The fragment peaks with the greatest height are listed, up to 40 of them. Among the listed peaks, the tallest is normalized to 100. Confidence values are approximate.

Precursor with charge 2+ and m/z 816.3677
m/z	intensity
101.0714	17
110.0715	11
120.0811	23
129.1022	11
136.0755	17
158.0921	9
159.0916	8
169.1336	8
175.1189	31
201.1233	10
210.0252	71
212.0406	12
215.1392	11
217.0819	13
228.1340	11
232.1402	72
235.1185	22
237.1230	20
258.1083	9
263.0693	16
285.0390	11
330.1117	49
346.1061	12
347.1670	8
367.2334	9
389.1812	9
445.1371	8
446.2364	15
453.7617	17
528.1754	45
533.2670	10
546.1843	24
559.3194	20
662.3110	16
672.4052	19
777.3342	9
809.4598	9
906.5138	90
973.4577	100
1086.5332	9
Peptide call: (pyro)-QAM(ox)DTLPVDEATADR (prob. 99%)
Modified residues: cyclisation to pyroglutamate on the N-terminus and oxidation on M3
Chemical formula: C66H106N18O28S
Calculated mass: 1630.7145 Da
Bond coverage: 8 of 14
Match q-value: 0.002
Protein match: heme oxygenase (biliverdin-producing) (Synpcc7942_1858, Q9Z3G6)
Neutral mass: 1630.721 Da
Order not shown by the fragments: Q1-M3, P7-V8, A11-D14
Fragment annotation:
101.0714	17	Q immonium
110.0715	11	?
120.0811	23	?
129.1022	11	?
136.0755	17	?
158.0921	9	y1-NH3
159.0916	8	?
169.1336	8	?
175.1189	31	y1
201.1233	10	?
210.0252	71	?
212.0406	12	?
215.1392	11	?
217.0819	13	?
228.1340	11	?
232.1402	72	?
235.1185	22	?
237.1230	20	?
258.1083	9	?
263.0693	16	?
285.0390	11	?
330.1117	49	b3
346.1061	12	?
347.1670	8	?
367.2334	9	?
389.1812	9	?
445.1371	8	b4
446.2364	15	?
453.7617	17	?
528.1754	45	b5-H2O
533.2670	10	y5
546.1843	24	b5
559.3194	20	?
662.3110	16	y6
672.4052	19	?
777.3342	9	y7
809.4598	9	?
906.5138	90	?
973.4577	100	y9
1086.5332	9	y10

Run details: The sample derives from Synechococcus elongatus PCC 7942 = FACHB-805. Experimental condition: strain: PCC 7942; material: isolated thylakoid membranes; genotype: wild type; medium: BG11; treatment: growth light (40 µmol photons m-2 s-1); time: 14 days. The peptides result from digestion with trypsin. Which instrument? Q Exactive.